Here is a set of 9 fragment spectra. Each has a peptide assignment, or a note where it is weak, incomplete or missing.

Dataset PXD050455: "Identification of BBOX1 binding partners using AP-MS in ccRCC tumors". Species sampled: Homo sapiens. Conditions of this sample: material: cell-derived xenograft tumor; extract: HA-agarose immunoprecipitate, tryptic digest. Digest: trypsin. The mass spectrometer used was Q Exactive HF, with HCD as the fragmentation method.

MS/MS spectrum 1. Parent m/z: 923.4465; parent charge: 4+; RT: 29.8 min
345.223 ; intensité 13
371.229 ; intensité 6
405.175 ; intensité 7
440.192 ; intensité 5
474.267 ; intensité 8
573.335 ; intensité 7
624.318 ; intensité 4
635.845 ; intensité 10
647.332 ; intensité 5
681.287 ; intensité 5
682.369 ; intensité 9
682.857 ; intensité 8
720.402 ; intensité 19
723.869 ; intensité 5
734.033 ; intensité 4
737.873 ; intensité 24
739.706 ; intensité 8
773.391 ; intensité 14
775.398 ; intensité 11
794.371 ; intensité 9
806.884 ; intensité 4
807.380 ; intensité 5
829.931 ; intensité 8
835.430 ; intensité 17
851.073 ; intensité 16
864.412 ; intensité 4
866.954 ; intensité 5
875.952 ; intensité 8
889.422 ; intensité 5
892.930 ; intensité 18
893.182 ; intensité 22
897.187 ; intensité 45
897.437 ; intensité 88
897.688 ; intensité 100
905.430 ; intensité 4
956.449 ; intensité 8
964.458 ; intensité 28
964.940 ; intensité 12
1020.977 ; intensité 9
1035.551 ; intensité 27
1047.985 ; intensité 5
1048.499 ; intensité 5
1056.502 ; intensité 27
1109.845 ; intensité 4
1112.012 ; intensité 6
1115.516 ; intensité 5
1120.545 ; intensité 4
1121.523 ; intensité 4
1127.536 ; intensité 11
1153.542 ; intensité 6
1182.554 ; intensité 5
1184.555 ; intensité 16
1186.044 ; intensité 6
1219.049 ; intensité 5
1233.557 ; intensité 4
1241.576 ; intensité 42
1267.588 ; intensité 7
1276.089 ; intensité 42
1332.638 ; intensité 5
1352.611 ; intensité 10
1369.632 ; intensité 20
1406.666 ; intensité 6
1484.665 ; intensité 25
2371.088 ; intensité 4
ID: unidentified

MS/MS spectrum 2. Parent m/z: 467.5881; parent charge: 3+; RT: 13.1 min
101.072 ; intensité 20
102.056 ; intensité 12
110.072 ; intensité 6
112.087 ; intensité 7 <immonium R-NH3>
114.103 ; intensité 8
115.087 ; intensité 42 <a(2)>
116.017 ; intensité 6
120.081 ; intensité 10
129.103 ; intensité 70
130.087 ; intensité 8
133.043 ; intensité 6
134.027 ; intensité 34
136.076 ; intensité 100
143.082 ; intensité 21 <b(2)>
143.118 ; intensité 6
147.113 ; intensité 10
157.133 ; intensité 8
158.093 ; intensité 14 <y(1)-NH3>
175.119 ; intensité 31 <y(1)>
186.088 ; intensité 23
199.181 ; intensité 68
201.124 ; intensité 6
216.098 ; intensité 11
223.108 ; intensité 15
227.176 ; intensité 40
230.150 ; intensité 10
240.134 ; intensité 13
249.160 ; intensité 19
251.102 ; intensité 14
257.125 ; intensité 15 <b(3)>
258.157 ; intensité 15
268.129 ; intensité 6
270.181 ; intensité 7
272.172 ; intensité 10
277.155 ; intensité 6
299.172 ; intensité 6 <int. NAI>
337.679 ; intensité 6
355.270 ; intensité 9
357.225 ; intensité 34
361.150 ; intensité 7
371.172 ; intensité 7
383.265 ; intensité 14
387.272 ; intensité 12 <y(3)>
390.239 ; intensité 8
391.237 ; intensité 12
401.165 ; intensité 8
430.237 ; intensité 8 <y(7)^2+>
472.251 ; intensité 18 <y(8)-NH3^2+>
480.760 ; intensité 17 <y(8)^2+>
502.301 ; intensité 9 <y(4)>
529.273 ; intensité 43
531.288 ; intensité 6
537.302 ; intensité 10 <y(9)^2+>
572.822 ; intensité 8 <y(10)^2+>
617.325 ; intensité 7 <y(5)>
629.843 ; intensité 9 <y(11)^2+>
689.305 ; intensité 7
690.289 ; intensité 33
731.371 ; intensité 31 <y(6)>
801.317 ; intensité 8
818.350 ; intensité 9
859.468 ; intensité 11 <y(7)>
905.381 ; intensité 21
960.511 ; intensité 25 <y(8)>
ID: AANAITKNN(deam)DLVR
Assignment confidence: 95%
Close rivals: AANAITKN(deam)NDLVR, probability 5%
The fragments leave the site open.
Intensity explained: 27%; Backbone bonds with an ion: 10 of 12; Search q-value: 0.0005; Taxon: Homo sapiens

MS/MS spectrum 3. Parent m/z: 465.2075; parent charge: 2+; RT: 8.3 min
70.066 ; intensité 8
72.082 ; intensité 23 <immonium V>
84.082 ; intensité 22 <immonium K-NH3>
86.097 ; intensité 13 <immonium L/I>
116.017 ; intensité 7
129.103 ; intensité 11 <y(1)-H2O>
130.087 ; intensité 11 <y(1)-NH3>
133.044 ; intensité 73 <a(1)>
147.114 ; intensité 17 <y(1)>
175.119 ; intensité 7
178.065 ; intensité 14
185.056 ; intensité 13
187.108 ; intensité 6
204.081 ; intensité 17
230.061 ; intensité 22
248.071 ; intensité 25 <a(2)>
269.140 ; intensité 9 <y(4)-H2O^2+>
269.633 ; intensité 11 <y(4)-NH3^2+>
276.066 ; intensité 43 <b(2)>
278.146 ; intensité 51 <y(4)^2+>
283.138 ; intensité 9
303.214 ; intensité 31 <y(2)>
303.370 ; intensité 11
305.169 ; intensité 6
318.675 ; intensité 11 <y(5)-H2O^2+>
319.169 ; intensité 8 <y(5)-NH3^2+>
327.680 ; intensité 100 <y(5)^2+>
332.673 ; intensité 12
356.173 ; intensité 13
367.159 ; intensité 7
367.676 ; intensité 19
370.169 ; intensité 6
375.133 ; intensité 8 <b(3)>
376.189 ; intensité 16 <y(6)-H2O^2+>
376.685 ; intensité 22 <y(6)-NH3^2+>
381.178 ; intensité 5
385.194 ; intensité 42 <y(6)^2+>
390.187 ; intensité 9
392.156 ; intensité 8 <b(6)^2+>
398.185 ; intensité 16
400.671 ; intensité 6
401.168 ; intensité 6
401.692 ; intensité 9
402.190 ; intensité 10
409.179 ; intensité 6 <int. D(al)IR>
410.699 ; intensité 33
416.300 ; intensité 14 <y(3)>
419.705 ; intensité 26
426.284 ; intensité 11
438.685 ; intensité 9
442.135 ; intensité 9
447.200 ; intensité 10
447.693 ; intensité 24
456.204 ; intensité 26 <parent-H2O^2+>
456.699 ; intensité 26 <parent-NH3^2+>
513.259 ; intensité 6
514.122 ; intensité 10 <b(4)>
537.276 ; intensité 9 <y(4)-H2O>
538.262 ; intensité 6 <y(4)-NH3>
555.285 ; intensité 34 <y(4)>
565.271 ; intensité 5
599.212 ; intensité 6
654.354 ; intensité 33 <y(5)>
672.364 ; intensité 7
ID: C(cam)DVDIRK + an aluminium ion in place of three protons (+23.958 Da) (site open)
Assignment confidence: 90%
Close rivals: n/a

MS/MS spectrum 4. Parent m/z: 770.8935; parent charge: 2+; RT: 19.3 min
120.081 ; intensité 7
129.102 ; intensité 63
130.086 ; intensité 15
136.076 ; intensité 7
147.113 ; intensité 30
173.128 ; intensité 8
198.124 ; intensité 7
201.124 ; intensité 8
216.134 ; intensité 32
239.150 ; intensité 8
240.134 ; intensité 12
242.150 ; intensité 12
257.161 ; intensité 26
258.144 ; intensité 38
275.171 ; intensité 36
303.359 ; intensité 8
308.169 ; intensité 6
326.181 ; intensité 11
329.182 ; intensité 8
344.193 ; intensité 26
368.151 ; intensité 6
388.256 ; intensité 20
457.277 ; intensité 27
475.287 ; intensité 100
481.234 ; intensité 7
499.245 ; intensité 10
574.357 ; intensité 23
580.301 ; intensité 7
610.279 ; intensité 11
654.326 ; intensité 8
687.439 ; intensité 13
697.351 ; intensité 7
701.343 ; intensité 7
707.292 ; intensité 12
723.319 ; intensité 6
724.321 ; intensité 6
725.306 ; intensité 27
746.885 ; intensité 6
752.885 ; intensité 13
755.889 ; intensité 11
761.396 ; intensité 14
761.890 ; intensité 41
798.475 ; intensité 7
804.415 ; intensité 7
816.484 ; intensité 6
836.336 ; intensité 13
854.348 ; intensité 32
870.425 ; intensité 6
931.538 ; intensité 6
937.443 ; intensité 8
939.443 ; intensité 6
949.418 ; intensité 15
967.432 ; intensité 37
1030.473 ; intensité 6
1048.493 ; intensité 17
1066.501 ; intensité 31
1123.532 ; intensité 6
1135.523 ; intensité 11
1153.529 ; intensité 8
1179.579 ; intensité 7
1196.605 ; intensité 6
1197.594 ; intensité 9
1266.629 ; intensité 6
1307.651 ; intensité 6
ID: none found

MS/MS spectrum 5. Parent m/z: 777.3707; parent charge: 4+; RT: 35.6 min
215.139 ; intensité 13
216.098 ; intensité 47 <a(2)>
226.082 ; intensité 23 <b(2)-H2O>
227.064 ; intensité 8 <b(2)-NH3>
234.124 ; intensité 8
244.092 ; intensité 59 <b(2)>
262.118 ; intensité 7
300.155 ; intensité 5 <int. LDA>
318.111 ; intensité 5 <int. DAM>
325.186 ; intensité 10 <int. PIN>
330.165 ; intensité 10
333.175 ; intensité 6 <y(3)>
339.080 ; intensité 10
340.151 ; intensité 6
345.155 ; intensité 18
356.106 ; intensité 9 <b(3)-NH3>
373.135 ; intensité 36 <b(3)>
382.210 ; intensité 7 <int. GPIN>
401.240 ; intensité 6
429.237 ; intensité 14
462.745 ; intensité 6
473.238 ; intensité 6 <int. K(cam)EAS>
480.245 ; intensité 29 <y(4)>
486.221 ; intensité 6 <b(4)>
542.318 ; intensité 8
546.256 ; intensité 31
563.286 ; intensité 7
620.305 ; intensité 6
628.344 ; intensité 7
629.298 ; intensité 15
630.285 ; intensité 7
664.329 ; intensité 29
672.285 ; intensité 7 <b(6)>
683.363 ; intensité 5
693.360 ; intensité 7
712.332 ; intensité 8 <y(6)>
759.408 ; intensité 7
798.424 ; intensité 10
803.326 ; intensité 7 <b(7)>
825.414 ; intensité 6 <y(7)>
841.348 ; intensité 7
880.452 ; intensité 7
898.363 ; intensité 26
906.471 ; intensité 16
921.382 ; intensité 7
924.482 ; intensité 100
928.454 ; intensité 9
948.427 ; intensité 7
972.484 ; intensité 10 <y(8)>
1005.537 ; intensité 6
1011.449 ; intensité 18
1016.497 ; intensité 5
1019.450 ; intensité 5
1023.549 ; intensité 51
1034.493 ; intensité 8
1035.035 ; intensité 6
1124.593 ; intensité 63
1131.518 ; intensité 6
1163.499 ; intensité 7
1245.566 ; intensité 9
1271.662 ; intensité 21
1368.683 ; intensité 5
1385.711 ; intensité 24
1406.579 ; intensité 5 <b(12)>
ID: NEELDAMMK(cam)EASGPINFTVFLTMFGEK
Assignment confidence: 20%
Close rivals: NEELDAMM(cam)KEASGPINFTVFLTMFGEK, probability 5%; NEELDAMMKE(cam)ASGPINFTVFLTMFGEK, probability 5%
The fragments leave the site open.

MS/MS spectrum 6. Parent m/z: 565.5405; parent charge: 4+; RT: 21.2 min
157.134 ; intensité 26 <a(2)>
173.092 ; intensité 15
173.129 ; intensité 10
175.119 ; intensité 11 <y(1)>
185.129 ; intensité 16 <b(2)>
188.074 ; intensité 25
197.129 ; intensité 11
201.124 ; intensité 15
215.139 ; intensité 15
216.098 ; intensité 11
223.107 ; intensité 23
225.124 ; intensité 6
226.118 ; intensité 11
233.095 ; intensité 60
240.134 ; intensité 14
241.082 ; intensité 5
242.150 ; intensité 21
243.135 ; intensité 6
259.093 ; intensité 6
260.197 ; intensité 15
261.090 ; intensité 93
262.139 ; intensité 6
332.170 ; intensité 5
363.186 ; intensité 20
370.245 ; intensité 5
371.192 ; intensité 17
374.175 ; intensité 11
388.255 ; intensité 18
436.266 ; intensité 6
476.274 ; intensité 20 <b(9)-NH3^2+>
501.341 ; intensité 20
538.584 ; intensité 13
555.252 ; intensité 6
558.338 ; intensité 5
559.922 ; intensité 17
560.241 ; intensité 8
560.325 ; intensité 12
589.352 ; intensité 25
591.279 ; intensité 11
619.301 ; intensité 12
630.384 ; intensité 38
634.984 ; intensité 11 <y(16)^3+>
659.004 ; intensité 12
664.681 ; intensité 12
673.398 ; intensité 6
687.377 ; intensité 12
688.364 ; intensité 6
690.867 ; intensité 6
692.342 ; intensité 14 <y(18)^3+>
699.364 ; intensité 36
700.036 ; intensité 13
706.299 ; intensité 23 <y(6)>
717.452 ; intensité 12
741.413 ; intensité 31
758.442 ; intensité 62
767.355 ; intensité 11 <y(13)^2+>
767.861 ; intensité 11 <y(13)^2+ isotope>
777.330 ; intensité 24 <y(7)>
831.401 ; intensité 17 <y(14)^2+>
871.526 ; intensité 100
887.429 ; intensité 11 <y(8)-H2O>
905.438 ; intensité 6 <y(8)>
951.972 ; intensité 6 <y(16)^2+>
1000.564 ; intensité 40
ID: LATALQKLEEAE(cam)KAADESER
Assignment confidence: 10%
Close rivals: LATALQKLE(cam)EAEKAADESER, probability 10%; LATALQKLEE(cam)AEKAADESER, probability 10%; LATALQKLEEAEK(cam)AADESER, probability 5%
The fragments leave the site open.

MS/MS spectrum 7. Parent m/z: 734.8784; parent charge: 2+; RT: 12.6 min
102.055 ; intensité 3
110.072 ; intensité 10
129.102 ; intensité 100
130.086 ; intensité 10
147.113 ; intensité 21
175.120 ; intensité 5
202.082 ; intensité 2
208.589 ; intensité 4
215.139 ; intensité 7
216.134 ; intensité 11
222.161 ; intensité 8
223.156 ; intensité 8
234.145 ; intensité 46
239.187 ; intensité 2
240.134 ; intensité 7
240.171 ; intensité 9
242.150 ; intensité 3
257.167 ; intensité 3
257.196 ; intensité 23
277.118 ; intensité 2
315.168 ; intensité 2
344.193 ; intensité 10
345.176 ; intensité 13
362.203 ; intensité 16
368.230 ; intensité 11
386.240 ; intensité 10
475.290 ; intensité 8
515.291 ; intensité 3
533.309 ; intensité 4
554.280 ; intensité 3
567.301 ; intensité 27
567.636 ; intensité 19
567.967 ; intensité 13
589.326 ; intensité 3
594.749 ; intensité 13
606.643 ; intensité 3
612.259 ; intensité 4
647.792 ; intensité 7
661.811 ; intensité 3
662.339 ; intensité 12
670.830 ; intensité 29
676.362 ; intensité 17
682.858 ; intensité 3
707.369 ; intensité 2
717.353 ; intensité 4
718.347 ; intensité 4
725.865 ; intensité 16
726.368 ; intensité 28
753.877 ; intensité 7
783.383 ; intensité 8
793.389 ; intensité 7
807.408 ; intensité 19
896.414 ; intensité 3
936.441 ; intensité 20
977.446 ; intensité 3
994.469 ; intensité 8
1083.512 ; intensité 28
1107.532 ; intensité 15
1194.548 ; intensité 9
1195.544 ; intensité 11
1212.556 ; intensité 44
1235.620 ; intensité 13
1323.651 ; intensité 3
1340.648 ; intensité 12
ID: unknown

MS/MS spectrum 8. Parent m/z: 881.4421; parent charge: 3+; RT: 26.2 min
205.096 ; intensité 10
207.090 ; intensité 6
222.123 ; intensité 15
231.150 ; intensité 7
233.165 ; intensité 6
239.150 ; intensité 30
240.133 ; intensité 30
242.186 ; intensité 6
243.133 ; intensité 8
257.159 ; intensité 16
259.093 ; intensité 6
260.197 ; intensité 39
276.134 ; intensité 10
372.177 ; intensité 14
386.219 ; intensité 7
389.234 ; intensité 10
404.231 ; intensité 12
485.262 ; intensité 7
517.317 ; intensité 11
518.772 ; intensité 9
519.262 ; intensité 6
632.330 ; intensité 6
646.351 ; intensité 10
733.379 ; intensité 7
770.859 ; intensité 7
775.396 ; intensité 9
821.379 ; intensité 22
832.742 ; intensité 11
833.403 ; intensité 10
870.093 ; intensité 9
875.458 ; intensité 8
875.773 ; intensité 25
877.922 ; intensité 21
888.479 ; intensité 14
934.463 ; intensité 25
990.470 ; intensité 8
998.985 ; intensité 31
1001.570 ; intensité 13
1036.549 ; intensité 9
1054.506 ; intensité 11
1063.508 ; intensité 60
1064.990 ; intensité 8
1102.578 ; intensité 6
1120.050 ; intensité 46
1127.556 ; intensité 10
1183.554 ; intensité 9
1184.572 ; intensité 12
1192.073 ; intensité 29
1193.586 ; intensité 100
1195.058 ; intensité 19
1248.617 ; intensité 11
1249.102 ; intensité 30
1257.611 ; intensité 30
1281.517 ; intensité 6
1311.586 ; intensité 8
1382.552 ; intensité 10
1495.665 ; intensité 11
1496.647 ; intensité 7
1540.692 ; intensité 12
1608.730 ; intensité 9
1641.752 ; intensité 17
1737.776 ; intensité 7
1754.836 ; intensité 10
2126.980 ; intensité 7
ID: unassigned

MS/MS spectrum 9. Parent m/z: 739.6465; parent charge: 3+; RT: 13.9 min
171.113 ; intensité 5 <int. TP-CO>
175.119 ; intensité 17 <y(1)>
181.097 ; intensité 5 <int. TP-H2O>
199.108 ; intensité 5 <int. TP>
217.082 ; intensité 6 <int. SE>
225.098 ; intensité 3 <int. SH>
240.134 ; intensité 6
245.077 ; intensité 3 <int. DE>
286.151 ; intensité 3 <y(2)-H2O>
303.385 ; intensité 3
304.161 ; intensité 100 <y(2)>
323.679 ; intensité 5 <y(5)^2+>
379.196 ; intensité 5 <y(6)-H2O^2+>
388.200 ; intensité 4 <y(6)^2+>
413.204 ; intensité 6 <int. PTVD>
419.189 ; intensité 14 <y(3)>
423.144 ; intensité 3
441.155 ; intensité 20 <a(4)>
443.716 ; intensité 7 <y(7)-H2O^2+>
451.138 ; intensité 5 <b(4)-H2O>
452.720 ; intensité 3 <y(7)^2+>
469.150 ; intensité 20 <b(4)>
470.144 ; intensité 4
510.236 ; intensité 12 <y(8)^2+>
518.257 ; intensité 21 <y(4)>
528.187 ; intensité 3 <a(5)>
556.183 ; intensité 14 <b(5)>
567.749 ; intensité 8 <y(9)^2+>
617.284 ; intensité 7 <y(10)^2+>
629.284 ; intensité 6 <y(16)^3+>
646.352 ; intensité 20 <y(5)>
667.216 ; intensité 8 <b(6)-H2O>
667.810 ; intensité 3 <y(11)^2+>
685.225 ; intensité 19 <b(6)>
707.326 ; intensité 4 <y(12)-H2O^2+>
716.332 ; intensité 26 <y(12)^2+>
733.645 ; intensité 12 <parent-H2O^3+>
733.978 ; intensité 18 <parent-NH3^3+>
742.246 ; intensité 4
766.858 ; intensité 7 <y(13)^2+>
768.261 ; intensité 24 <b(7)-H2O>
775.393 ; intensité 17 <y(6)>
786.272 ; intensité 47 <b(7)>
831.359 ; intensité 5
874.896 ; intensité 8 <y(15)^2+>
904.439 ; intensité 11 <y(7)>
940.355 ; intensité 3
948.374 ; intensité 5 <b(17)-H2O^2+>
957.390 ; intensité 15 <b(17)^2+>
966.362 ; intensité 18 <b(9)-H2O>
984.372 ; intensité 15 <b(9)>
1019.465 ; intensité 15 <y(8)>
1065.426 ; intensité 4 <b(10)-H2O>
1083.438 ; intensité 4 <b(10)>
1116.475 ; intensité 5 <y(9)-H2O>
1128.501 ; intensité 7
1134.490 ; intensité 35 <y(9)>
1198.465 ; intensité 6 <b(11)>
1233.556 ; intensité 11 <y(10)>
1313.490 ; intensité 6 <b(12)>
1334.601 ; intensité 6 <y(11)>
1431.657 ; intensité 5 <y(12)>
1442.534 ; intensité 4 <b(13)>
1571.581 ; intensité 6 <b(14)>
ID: C(pyrocam)TSHSETPTVDDEEKVDER
Assignment confidence: 70%
Close rivals: n/a